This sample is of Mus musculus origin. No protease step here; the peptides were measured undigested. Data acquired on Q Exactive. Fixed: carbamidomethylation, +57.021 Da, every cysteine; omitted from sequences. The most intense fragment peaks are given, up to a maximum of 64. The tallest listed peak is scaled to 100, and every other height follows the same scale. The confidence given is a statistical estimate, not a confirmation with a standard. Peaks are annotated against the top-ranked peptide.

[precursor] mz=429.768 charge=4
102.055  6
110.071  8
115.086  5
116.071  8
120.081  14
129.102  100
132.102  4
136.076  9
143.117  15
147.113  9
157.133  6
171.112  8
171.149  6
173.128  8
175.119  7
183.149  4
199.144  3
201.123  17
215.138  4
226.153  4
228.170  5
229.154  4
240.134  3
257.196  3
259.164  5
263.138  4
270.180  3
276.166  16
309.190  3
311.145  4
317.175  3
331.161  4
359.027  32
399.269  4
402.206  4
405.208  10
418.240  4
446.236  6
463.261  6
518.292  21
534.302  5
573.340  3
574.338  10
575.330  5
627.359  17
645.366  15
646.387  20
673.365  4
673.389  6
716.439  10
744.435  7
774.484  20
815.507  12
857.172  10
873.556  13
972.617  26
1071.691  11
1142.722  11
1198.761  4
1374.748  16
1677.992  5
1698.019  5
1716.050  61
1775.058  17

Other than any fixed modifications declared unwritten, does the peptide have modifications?
No.

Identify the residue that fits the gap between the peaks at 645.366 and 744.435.
The gap amounts to 99.069; the matching residue is valine (V) at residue mass 99.068.

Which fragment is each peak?
175.12,y1+
276.17,y2+
405.21,y3+
518.29,y4+
646.39,y5+
774.48,y6+
873.56,y7+
972.62,y8+
1071.69,y9+
1142.72,y10+
446.24,b4+
645.37,b6+
744.44,b7+
1198.76,b11+
627.36,b6-H2O+
418.24,a4+
716.44,a7+
1716.05,precursor+
270.18,internal AVV
102.06,immonium E

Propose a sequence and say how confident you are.
SRTTKAVVVKKIETR
Reliability: very strong

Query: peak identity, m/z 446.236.
m/z 446.236 is identified as b4+, representing the first 4 residues (SRTT), charge 1+.

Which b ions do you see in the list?
b4, b6, b7 and b11.